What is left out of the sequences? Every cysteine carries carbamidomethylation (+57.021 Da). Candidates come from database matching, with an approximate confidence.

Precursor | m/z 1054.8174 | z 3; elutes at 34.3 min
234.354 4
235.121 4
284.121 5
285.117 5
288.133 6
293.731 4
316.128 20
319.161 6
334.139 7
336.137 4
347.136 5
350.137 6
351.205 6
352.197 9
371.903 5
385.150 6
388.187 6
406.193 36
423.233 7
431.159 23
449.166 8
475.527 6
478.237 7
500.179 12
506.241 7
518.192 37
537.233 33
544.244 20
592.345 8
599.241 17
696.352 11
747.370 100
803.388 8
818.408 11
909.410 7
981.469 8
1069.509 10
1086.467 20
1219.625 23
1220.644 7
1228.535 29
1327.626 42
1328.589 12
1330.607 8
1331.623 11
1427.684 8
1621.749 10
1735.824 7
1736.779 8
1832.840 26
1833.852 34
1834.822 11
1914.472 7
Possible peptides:
  EGFDSVCLATLHPN[+0.9840]GHVVCSYAPLMSDGK (75%)
Precursor neutral mass: 3161.430 Da
Annotated peaks:
747.370  y7
518.192  b5-H2O
406.193  y4
1833.852  y17 iso1
537.233  y5
1228.535  y11
1832.840  y17
431.159  b4-H2O
316.128  b3-H2O
544.244  PLMSD internal
1331.623  b12 iso1
818.408  y8
352.197  TLH internal
1330.607  b12
1736.779  b16
449.166  b4
981.469  y9
909.410  b17-H2O(2+)
506.241  PN[+0.9840]GHV internal
423.233  ATLH internal
334.139  b3
319.161  y3
388.187  y4-H2O
350.137  FDS internal
347.136  SVC internal
235.121  HP internal

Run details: Conditions of this sample: organism: Helicobacter pylori. Proteolysis was carried out with trypsin.